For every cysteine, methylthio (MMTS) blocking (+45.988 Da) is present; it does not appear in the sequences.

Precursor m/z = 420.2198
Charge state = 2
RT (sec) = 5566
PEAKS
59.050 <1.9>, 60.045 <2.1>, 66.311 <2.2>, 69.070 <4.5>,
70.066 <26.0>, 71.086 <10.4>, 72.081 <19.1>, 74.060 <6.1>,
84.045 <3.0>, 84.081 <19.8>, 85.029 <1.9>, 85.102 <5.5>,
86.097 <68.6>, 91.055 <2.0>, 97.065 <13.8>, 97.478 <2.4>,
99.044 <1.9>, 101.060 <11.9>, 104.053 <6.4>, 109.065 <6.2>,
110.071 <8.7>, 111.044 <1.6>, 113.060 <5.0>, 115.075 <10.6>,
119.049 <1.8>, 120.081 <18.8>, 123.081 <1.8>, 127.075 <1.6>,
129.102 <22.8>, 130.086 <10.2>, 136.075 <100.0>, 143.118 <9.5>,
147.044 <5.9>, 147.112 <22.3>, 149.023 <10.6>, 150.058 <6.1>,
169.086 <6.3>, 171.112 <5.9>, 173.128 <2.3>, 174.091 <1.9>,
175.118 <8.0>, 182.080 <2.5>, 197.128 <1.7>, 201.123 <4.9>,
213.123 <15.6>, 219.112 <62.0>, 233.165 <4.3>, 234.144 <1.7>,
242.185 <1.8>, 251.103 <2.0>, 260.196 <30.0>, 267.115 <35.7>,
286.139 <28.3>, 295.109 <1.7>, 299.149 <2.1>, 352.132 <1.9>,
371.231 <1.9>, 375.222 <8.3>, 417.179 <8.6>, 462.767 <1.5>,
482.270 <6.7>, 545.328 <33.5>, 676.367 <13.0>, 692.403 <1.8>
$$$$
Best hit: YMGIDLK
Conf.: 0.99
Modifications: none; Molecular formula: C38H62N8O11S; Precursor mass error: -1.0 ppm; Intensity explained: 57%; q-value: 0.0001; Neutral mass: 838.425 Da
Fragment annotation: 147.112 = y1 | 260.196 = y2 | 375.222 = y3 | 545.328 = y5 | 676.367 = y6 | 295.109 = b2 | 352.132 = b3 | 129.102 = y1-18 | 130.086 = y1-17 | 242.185 = y2-18 | 267.115 = a2 | 143.118 = internal GI-28 | 171.112 = internal GI | 286.139 = internal GID | 417.179 = internal MGID | 84.081 = imm K-17 | 86.097 = imm L/I | 104.053 = imm M | 136.075 = imm Y

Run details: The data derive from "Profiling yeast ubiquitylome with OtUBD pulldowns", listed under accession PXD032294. Species of origin: Saccharomyces cerevisiae. Experimental condition: material: whole cell lysate, affinity pulldown eluate; medium: YPD; time: mid-exponential phase. The protein sample was treated with trypsin for digestion. Mass spectrometer used: Q Exactive.